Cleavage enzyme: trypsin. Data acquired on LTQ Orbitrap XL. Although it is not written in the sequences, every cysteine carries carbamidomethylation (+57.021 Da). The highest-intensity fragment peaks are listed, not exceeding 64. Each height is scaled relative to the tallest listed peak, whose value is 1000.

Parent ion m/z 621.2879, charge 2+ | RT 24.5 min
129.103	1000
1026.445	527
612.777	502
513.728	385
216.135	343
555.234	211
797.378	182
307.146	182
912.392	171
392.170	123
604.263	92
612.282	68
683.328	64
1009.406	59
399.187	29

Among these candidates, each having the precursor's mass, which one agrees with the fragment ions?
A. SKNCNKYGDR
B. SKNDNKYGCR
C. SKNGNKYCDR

Choice B, SKNDNKYGCR. b and y ions with a match: 4 for A, 9 for B and 4 for C.

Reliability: very strong
Annotation: 216.135 b2 | 392.170 y3 | 399.187 y6++ | 513.728 y8++ | 555.234 y4 | 612.282 p-H2O++ | 612.777 p-NH3++ | 683.328 y5 | 797.378 y6 | 912.392 y7 | 1009.406 y8-NH3 | 1026.445 y8